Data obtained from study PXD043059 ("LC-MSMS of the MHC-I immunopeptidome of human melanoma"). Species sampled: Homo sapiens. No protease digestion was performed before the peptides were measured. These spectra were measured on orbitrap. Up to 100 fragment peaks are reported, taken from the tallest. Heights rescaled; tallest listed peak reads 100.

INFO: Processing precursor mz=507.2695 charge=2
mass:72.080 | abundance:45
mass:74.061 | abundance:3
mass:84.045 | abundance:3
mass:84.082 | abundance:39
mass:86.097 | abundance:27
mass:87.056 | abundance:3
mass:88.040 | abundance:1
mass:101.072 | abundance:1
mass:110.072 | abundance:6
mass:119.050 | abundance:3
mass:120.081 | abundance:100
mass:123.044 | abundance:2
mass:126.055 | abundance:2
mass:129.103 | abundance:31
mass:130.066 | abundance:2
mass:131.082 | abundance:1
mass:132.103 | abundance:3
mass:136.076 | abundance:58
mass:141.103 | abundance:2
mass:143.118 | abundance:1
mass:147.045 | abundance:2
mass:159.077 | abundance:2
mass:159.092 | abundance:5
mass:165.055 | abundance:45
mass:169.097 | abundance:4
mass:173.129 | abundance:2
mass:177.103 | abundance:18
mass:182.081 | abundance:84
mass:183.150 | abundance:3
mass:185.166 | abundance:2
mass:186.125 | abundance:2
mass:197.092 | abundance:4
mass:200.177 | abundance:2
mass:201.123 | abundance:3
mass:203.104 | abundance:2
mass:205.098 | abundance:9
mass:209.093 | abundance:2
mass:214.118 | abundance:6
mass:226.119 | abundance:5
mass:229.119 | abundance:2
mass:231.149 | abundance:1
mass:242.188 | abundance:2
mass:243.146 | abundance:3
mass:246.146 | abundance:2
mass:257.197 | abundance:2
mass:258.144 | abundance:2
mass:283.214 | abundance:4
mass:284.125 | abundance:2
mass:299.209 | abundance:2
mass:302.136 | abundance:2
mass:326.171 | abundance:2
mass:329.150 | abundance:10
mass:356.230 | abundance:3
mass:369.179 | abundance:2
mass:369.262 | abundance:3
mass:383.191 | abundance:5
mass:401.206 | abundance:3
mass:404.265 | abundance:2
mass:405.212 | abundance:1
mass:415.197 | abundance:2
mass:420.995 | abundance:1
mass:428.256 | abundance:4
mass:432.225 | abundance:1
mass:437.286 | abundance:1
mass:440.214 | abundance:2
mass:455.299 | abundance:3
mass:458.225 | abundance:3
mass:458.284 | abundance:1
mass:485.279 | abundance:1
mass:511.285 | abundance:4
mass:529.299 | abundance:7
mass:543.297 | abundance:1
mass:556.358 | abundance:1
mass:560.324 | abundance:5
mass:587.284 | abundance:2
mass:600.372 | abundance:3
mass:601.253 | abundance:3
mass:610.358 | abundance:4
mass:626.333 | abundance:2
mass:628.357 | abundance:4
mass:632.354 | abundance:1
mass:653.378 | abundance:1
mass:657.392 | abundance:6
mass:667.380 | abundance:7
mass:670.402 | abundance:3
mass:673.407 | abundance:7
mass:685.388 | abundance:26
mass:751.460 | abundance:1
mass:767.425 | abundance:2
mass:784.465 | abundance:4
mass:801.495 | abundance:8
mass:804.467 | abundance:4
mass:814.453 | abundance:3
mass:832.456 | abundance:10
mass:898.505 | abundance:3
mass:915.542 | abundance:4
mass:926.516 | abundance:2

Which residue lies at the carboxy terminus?
Tyrosine, i.e. Y.

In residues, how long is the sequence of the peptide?
9 amino acid residues.

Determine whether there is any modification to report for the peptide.
None to report.

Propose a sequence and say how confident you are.
KVAETVGFY - almost certain

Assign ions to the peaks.
V immonium (72.080), T immonium (74.061), E-H2O immonium (84.045), K-NH3 immonium (84.082), F immonium (120.081), Y immonium (136.076), internal TV-CO (173.129), internal GF-CO (177.103), y1 (182.081), a2 (200.177), internal TV (201.123), internal GF (205.098), internal TVG (258.144), internal AET-H2O (284.125), b3 (299.209), internal AET (302.136), y2 (329.150), internal VAET (401.206), internal TVGF (405.212), b4 (428.256), b5-H2O (511.285), b5 (529.299), b6-H2O (610.358), a7 (657.392), b7-H2O (667.380), b7 (685.388), a8 (804.467), b8-H2O (814.453), b8 (832.456)
Further peaks fit a co-eluting peptide: VNKLKWNL, charge 2, m/z 507.81; its peaks: y1 (132.103), b2 (214.118), y2 (246.146), y3 (432.225), b4 (455.299), y4 (560.324), y5 (673.407), y6 (801.495), y7 (915.542)